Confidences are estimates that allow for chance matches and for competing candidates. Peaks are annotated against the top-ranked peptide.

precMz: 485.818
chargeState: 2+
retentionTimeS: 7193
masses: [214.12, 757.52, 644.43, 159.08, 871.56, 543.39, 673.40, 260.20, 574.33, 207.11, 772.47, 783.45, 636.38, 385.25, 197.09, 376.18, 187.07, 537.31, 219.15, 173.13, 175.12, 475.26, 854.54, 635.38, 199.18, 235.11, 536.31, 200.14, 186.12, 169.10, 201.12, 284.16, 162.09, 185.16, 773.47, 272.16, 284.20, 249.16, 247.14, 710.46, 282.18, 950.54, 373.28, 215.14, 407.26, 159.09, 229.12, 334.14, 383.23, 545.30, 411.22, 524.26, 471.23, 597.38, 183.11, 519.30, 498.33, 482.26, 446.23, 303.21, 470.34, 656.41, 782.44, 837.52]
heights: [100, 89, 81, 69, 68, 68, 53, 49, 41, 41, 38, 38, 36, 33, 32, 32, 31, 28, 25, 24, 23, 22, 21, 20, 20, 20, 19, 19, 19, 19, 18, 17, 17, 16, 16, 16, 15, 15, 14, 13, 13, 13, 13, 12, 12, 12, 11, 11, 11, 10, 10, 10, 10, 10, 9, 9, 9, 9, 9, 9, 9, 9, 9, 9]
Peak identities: 214.12 b2, 757.52 y7, 644.43 y6, 871.56 y8, 543.39 y5, 260.20 y2, 385.25 internal-LTGL, 197.09 b2-NH3, 854.54 y8-NH3, 186.12 a2, 272.16 internal-LTG, 284.20 internal-GLI, 373.28 y3, 411.22 b4-NH3
Likeliest peptide: VNLTGLILK
Estimated probability: 99%
Not ruled out: none
PTMs: none
Molecular formula: C45H83N11O12
Monoisotopic mass: 969.6223 Da
Explained intensity: 39%
Backbone bonds with an ion: 6 of 8
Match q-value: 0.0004
Organism: Aquifex aeolicus
Precursor neutral mass: 969.621 Da
Stretches of unproven order: G5-L6, L8-K9
Another precursor seems to contribute: DAFVEFIK, charge 2, m/z 484.76; its peaks: 187.07 b2, 334.14 b3, 407.26 y3, 536.31 y4, 635.38 y5, 782.44 y6

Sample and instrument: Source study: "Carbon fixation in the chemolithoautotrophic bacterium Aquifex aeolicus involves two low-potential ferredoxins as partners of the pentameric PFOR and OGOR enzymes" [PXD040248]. Source species: Aquifex aeolicus. Recorded for this sample: strain: VF5; material: cells; medium: SME mineral medium with thiosulfate under H2/CO2; time: late exponential phase; extract: total protein extract (5% SDS), S-Trap digestion. The digest was prepared with trypsin. Instrument used: Q Exactive. Fragmentation used: HCD.